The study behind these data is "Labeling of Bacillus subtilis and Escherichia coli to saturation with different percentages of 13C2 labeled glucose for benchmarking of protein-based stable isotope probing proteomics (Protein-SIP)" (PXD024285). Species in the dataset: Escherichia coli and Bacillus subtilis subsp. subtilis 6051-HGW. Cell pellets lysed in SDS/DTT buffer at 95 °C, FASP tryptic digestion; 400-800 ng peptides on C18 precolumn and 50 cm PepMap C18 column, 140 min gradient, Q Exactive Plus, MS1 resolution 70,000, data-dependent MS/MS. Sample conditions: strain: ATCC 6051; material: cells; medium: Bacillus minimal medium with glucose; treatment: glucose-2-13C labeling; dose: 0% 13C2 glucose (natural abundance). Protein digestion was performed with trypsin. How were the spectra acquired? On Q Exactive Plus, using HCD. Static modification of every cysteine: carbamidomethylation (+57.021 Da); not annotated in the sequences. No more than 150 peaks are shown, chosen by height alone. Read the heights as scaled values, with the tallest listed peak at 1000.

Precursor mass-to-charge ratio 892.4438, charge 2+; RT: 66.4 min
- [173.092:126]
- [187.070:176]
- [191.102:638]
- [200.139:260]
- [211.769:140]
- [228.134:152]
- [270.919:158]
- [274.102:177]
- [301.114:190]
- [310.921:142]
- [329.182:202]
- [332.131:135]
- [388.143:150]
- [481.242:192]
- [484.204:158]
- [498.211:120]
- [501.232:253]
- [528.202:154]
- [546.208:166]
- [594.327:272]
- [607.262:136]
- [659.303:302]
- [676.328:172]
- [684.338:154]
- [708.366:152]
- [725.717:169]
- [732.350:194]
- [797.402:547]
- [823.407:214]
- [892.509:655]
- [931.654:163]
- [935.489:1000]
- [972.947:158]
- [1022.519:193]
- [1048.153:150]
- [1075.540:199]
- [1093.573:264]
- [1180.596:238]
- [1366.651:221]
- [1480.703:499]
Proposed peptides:
* LEHTINNLSASGENLTA [confident]
Modified residues: none
Formula: C74H122N22O29
Calculated monoisotopic mass: 1782.8748 Da
Precursor error: -1.0 ppm
Bond coverage: 10 of 16
Observed mass: 1782.873 Da
Peptide ends: one end was not made by the enzyme
Ions assigned:
ion	m/z
y2-H2O	173.092
internal-GE	187.070
y2	191.102
internal-IN-CO	200.139
internal-IN	228.134
internal-SGE	274.102
internal-GEN	301.114
internal-TIN	329.182
internal-SGEN	388.143
b4	481.242
b5	594.327
b6	708.366
b14-NH3^2	732.350
b15^2	797.402
b8	935.489
b9	1022.519
b10-H2O	1075.540
b10	1093.573
b11	1180.596
b13	1366.651
b14	1480.703